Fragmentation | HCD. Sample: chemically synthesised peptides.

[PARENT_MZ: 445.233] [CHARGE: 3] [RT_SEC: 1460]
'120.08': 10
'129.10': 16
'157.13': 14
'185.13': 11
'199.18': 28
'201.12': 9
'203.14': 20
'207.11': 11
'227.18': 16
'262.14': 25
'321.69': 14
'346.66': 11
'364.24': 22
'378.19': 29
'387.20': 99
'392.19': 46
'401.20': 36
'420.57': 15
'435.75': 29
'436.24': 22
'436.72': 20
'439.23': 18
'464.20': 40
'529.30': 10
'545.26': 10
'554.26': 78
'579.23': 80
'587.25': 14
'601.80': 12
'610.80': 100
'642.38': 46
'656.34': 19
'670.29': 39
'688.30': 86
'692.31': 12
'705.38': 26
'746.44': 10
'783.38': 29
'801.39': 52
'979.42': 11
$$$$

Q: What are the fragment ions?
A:
y2 +DK 262.14
y4 +SD 464.20
y5 +D 579.23
y6 +L 692.31
y6++ 346.66
y9 +ATD 979.42
y10++ +K 554.26
y11++ +L 610.80
b2 +IL 227.18
b6 642.38
b6++ 321.69
b8++ +LD 435.75
y1-H2O 129.10
y10-H2O++ 545.26
y11-H2O++ 601.80
a2 199.18
precursor-H2O+++ 439.23

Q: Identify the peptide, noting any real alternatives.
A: ILKATDLDSDDK
ID confidence: confident, 99%

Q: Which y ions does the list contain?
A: y2, y4, y5, y6, y9, y10 and y11.